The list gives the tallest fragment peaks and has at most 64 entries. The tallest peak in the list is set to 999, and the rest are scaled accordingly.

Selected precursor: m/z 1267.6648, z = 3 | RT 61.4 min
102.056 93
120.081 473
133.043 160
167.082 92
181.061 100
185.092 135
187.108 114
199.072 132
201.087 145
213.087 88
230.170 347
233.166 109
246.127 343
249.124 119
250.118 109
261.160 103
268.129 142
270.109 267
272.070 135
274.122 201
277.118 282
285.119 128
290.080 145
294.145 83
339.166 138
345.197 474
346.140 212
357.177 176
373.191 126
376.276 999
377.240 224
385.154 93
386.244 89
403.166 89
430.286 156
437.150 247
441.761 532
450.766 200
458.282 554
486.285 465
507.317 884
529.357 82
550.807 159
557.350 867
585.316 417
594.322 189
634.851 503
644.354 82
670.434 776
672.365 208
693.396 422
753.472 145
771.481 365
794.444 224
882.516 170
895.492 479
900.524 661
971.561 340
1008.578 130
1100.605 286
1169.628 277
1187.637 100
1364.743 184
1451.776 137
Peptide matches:
1) [TMT6plex]-DIVLTEAESVGSSAIFEC[Carbamidomethyl]LVSPSTAITTWMK[TMT6plex] [99%]
Formula: C163[13C]8H276N36[15N]2O54S2; Matched intensity: 74%; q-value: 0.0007
Matched peaks:
Imm-E	102.056
Imm-F	120.081
Imm-C(cam)	133.043
int. SP-H2O	167.082
int. SP	185.092
int. SV	187.108
int. EA	201.087
whole tag	230.170
int. IF-CO	233.166
int. C[Carbamidomethyl]L-CO	246.127
int. FE-CO	249.124
int. IF	261.160
int. EC[Carbamidomethyl]-H2O	272.070
int. C[Carbamidomethyl]L	274.122
int. FE	277.118
int. EC[Carbamidomethyl]	290.080
b1+	345.197
int. PSTA	357.177
int. C[Carbamidomethyl]LV	373.191
y1+	376.276
int. EC[Carbamidomethyl]L-H2O	385.154
int. EC[Carbamidomethyl]L	403.166
a2+	430.286
int. FEC[Carbamidomethyl]	437.150
b2+	458.282
y2+	507.317
a3+	529.357
b3+	557.350
b4+	670.434
y3+	693.396
b5-H2O+	753.472
b5+	771.481
y4+	794.444
b6-H2O+	882.516
y5+	895.492
b6+	900.524
b7+	971.561
y6+	1008.578
b8+	1100.605
b9-H2O+	1169.628
b9+	1187.637
y10+	1364.743
y11+	1451.776

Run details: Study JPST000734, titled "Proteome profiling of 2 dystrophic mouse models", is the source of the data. The sample derives from Mus musculus. Experimental condition: strain: C57BL/6 background; material: tibialis anterior muscle; health: mixed: healthy and Duchenne muscular dystrophy models; multiplexed genotypes: wild type, mdx, mdx52 (3 mice each); fraction: IEF fraction 17. Digestion: trypsin. The measurements used Q Exactive as the mass spectrometer and HCD for fragmentation.